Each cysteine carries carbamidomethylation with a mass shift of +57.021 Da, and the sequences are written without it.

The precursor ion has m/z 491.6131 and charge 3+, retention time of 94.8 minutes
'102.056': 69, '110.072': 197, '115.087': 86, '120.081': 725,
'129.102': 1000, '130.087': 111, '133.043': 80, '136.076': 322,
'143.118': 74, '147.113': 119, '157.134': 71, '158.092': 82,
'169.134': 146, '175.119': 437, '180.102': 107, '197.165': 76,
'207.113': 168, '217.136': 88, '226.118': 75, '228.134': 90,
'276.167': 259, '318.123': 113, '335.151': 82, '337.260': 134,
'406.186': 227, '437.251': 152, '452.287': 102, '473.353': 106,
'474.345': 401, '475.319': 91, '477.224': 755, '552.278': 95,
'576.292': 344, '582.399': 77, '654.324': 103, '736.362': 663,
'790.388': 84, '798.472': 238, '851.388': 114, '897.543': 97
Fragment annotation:
m/z 175.119: y1 +R
m/z 335.151: y2 +C
m/z 406.186: y3 +A
m/z 477.224: y4 +A
m/z 576.292: y5 +V
m/z 790.388: y7 +DV
m/z 582.399: b5
m/z 798.472: b7 +TD
m/z 897.543: b8 +V
m/z 158.092: y1-NH3
m/z 318.123: y2-NH3
m/z 337.260: b3-H2O
m/z 169.134: b3-H2O 2+
m/z 452.287: b4-NH3
m/z 133.043: imm(C(cam))
Possible peptides:
1. KILNITDVVAACR (prob. 99%)
PTMs: only the fixed ones
Molecular formula: C63H113N19O19S
Precursor mass error: -0.4 ppm
Intensity explained: 36%
Bond coverage: 8 of 12
Protein match: Nipped-B-like protein (NIPBL, Q6KC79)
Position in protein: 1929-1941
Organism: Homo sapiens
Neutral mass: 1471.817 Da
Order taken from the database: K1-I5
Likely also present: TKGYGFVSFKDPSDYVR/4 at m/z 492.25, with y3 437.251, y4 552.278, b6 654.324, y6 736.362, y7 851.388

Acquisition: Sample from Homo sapiens. Peptides were produced with trypsin as the protease. Fragmentation mode: HCD.